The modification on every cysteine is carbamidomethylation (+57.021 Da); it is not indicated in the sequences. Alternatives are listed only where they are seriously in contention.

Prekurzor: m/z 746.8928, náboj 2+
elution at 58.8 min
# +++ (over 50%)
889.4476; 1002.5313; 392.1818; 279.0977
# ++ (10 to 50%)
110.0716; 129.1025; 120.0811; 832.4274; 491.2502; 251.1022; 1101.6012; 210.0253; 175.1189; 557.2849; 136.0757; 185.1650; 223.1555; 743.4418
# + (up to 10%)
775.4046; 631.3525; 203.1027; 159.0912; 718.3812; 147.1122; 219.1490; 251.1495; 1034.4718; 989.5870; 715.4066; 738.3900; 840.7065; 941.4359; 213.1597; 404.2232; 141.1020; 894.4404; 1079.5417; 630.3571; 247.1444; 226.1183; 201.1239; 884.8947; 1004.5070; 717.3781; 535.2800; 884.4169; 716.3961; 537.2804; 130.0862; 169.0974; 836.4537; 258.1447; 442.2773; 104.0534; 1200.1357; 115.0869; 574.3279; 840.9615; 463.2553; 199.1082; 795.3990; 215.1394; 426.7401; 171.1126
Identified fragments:
y1 +R: 175.1189
y4 +ASA: 404.2232
y6 +GL: 574.3279
y7 +G: 631.3525
y10 +GGS: 832.4274
y11 +G: 889.4476
y12 +I: 1002.5313
y13 +V: 1101.6012
b2 +DY: 279.0977
b3 +L: 392.1818
b4 +V: 491.2502
b7 +IGG: 718.3812
b8 +G: 775.4046
a2: 251.1022
a4: 463.2553
int. IG: 171.1126
int. LV-CO: 185.1650
int. LV: 213.1597
imm Y: 136.0757
Matches:
1) DYLVIGGGSGGLASAR, probability 99%
Share of listed intensity explained: 58%; Cleavages seen: 11 of 15; Residues the ladder does not order: D1-Y2, G11-L12, A13-A15

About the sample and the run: The origin of the sample is Homo sapiens. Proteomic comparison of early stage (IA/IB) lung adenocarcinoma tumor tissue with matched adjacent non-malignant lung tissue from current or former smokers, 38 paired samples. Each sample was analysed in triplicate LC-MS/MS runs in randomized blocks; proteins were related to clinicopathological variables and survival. Sample conditions: material: lung tissue; clinical group: lung adenocarcinoma tumor; method: nanoLC-MS/MS, Q Exactive Plus, data-dependent, label-free. Which fragmentation method? HCD.